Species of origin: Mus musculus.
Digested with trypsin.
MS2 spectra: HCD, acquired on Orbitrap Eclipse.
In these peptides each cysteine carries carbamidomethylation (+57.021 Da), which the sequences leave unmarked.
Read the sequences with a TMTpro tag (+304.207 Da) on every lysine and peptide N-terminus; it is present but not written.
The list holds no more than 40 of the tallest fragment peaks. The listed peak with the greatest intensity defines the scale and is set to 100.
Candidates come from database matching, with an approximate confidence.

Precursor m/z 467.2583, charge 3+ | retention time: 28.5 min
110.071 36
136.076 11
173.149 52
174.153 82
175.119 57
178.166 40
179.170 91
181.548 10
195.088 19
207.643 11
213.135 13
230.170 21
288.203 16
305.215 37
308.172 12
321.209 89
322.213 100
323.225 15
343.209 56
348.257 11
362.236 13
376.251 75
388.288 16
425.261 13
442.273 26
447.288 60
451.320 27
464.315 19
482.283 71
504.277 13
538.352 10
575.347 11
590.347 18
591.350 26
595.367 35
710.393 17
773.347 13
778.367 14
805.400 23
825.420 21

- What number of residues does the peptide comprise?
  It has 10 residues.

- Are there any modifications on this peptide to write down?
  No modification to report.

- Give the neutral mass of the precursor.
  1398.753 Da, which is the difference m/z − 1.00728 multiplied by 3.

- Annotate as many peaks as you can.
  175.12 [y1]; 288.20 [y2]; 425.26 [y3]; 213.14 [y3++]; 482.28 [y4]; 595.37 [y5]; 710.39 [y6]; 825.42 [y7]; 376.25 [b1]; 447.29 [b2]; 575.35 [b3]; 805.40 [b5]; 348.26 [a1]; 308.17 [internal LGH]; 110.07 [H immonium]; 305.22 [cleaved tag]

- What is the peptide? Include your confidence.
  AAQDDLGHLR
Chance of being right: 99%

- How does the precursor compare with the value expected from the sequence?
  That is an error of -0.7 ppm, since the calculated m/z is 467.2586.

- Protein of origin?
  Rab GTPase-binding effector protein 1 (Rabep1, O35551), residues 66 to 75.